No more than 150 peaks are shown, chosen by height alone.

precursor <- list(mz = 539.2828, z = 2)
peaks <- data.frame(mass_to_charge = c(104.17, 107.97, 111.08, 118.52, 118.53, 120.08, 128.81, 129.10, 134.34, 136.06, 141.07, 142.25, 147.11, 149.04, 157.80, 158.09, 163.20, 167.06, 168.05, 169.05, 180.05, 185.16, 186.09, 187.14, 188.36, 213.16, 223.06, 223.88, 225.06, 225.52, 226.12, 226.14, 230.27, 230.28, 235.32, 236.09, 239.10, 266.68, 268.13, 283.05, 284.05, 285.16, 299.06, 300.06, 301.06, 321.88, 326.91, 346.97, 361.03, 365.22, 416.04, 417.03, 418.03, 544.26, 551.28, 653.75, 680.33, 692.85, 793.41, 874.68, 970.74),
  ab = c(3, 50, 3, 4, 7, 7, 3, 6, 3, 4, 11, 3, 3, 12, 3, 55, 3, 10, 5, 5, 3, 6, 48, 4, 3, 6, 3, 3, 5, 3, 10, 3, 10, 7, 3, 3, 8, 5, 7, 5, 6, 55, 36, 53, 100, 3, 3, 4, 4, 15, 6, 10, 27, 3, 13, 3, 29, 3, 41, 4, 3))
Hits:
- NAVLEADFAK: 99%
Formula: C48H76N12O16 | Monoisotopic mass: 1076.5502 Da | Precursor error: +0.8 ppm | Cleavages seen: 6 of 9 | Taxon: Mus musculus | Order taken from the database: N1-A2, A6-D7, F8-A9
Assignments: 158.09 a2, 285.16 b3, 186.09 b2, 793.41 y7, 680.33 y6, 365.22 y3, 551.28 y5, 120.08 imm. F, 268.13 b3-NH3, 129.10 y1-H2O, 147.11 y1

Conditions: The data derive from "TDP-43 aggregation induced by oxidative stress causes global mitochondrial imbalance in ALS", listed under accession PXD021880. Organism: Mus musculus. The protease here was trypsin. Measured on Q Exactive HF. The peak lists were processed by MaxQuant, which moves fragments of known charge to their 1+ m/z.